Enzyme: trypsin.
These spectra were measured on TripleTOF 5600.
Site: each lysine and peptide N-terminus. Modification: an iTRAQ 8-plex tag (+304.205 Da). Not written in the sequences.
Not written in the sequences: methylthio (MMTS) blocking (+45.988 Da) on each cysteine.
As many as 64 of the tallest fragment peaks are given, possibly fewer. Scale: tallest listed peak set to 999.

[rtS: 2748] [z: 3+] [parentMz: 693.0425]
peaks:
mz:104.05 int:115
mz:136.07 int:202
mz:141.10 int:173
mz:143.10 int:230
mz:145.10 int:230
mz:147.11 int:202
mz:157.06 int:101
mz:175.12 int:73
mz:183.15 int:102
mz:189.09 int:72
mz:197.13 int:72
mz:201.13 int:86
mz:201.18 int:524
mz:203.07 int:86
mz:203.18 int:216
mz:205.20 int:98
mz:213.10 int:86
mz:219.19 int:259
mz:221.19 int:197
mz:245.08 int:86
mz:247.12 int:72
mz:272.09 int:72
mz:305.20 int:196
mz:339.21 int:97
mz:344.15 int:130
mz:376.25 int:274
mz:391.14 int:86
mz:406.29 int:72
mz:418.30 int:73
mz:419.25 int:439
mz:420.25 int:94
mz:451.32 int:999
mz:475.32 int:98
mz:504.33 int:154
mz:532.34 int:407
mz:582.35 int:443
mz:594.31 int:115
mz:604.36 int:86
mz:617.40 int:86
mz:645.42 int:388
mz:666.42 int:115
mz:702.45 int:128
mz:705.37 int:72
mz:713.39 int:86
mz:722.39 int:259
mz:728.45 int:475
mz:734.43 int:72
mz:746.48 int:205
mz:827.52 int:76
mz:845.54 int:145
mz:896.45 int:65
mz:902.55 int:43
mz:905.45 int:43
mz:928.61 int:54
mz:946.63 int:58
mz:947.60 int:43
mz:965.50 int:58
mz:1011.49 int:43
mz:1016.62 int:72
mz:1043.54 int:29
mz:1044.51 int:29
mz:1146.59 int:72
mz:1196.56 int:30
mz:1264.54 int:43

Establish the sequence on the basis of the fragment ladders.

The neutral mass of the precursor (m/z 693.0425, 3+) is 2076.106 Da.

Stepping through the y ions from the C-terminus, beginning from water plus a proton (19.018):
y1 451.32: +432.30 = K(+304.21)
y2 582.35: +131.03 = M
y3 713.39: +131.04 = M
y? 1044.51: +331.12 = unidentified residues
From the last y ion up to MH+: 1032.60 = unidentified residues

Stepping through the b ions from the N-terminus, beginning from a proton (1.007):
b1 419.25: +418.24 = N with the terminal +304.21
b2 532.34: +113.09 = L/I
b3 645.42: +113.08 = L/I
b4 746.48: +101.06 = T
b5 845.54: +99.06 = V

Joining the ladders at b 845.54 and y 1044.51: 188.07 = maybe G + M, or S + T; order not shown

These singly charged ions give only part of the sequence: NLLTV{188.07}{331.12}MMK. Read L as L or I.

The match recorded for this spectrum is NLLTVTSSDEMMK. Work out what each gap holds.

TS weighs 188.080, for the gap of 188.07.
SDE weighs 331.102, for the gap of 331.12.
Its calculated mass is 2076.106 Da, and the precursor gives 2076.106.

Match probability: 99%
Explained peaks: 104.05: immonium M; 391.14: int TSSD; 419.25: b1; 451.32: y1; 532.34: b2; 582.35: y2; 645.42: b3; 713.39: y3; 728.45: b4-H2O; 746.48: b4; 827.52: b5-H2O; 845.54: b5; 1044.51: y6